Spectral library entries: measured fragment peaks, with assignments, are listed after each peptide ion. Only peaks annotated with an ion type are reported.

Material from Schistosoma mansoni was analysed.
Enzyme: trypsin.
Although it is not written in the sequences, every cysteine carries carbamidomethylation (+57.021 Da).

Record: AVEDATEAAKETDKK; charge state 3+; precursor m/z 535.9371
129.102; 49 y1-H2O / 130.086; 11 y1-NH3 / 143.118; 100 a2 / 147.113; 18 y1 / 155.082; 4 AT-H2O internal / 159.077; 2 DA-CO internal / 171.113; 25 b2 / 173.092; 1 AT internal
187.071; 1 DA internal / 201.123; 2 VE-CO internal / 213.087; 3 TE-H2O internal / 227.066; 4 ED-H2O internal / 229.119; 1 VE internal / 231.098; 3 TE internal / 245.077; 8 ED internal / 257.196; 2 y2-H2O
275.208; 23 y2 / 284.124; 2 ATE-H2O internal / 298.103; 3 EDA-H2O internal / 302.135; 3 ATE internal / 316.114; 6 EDA internal / 417.162; 2 EDAT internal / 474.221; 2 KETD internal / 491.284; 3 y4
602.316; 3 y5-H2O / 620.325; 3 y5 / 709.345; 3 y13-H2O^2 / 718.347; 2 y13^2 / 748.420; 8 y6 / 819.454; 19 y7 / 890.494; 22 y8 / 1001.523; 3 y9-H2O
1019.534; 14 y9 / 1120.576; 3 y10
Posterior probability: 0.99

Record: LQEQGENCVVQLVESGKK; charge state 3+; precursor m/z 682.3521
147.113; 87 y1 / 242.149; 81 b2 / 371.194; 25 b3 / 419.262; 50 y4 / 548.297; 71 y5 / 647.374; 68 y6 / 685.301; 30 b6 / 760.451; 77 y7
870.496; 26 y8-H2O / 871.492; 78 y8-NH3 / 888.519; 72 y8 / 987.592; 100 y9
Posterior probability: 0.99